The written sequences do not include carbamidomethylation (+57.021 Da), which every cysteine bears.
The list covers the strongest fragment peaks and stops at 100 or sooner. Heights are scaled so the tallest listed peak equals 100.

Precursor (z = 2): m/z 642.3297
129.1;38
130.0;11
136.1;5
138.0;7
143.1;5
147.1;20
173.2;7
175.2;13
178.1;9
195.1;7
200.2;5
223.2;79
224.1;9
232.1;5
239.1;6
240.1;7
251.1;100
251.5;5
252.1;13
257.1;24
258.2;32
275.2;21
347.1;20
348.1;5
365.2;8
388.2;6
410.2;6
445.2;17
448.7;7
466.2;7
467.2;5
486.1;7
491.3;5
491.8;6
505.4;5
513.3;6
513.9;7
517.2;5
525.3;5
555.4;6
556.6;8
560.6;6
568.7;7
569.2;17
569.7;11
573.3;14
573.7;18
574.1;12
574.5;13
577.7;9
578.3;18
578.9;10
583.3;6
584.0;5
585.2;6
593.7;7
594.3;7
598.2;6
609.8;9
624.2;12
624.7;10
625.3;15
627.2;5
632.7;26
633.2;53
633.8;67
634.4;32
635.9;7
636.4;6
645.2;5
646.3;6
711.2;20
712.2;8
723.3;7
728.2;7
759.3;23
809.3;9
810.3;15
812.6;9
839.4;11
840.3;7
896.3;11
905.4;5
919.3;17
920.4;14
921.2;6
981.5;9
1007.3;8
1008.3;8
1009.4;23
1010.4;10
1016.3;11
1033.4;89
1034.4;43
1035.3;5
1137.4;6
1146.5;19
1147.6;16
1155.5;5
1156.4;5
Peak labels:
129.1  y1-H2O
147.1  y1
223.2  a2
251.1  b2
257.1  y2-H2O
275.2  y2
347.1  b3-H2O
365.2  b3
388.2  y3
445.2  y4
517.2  y9²⁺
569.2  b10²⁺
573.3  y5
573.7  y10²⁺
633.2  precursor-H2O²⁺
711.2  b6
712.2  b6 13C
759.3  y7
839.4  b7
840.3  b7 13C
896.3  b8
919.3  y8
981.5  a9
1009.4  b9
1010.4  b9 13C
1033.4  y9
1034.4  y9 13C
1137.4  b10
1146.5  y10
1147.6  y10 13C
Rank 1: HLNCGEKGIQK (very high, 99%)
Elemental formula: C53H90N18O17S | Calculated mass: 1282.6452 Da | Intensity explained: 53% | Cleavages seen: 9 of 10 | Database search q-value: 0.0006 | Protein: Semenogelin-2 (SEMG2, Q02383) | Order not fixed by the main ion series: G5-E6

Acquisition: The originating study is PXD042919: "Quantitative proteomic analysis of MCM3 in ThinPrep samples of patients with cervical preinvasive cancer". The biological source of the sample is Homo sapiens. The sample: material: cervical cytology cells (ThinPrep liquid-based sample); method: Orbitrap Fusion Lumos, DDA. Proteins were subjected to digestion with trypsin. MS2 resolution: low (0.5 m/z tolerance).